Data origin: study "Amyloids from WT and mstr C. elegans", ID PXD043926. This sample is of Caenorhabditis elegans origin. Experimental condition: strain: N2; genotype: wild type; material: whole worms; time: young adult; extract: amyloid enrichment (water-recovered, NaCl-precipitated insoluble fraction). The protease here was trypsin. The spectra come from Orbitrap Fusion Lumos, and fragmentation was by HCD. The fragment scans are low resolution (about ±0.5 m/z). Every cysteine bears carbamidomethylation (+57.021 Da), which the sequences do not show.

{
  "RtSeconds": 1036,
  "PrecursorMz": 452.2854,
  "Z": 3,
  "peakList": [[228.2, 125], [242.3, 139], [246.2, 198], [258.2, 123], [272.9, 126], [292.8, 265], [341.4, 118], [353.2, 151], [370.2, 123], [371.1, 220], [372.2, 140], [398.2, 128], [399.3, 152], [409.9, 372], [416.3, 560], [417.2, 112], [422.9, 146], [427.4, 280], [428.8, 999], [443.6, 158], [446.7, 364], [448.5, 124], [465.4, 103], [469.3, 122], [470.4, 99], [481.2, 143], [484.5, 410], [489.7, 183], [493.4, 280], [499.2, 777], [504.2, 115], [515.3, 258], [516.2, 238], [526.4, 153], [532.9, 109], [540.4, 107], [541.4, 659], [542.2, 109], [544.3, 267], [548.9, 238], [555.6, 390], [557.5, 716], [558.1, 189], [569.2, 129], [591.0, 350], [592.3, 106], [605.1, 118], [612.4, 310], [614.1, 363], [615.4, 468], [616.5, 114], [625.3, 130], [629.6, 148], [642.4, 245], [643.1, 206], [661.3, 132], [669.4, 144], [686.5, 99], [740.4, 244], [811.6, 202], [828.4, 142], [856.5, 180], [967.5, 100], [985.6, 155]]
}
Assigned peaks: 246.2 = y2 +VK | 416.3 = y4 +GL | 544.3 = y5 +K | 272.9 = y5++ | 615.4 = y6 +A | 428.8 = y8++ +LQ | 985.6 = y9 +E | 493.4 = y9++ | 557.5 = y10++ +K | 614.1 = y11++ +L | 409.9 = y11+++ | 642.4 = y12++ +G | 370.2 = b4 | 612.4 = b6 +EL | 740.4 = b7 +Q | 811.6 = b8 +A | 555.6 = b11++ +KGL | 228.2 = y2-H2O | 399.3 = y4-NH3 | 526.4 = y5-H2O | 353.2 = b4-NH3 | 499.2 = b5 or b10++ | 605.1 = b12++ or y11-H2O++ | 417.2 = y4 13C | 616.5 = y6 13C
Shortlist:
1. AGLKELQAKGLVK, secure, 99%
Molecular formula: C61H111N17O17
Monoisotopic mass: 1353.8344 Da
Mass error: -0.0 ppm
Matched intensity: 52%
Cleavages seen: 10 of 12
Neutral mass: 1353.834 Da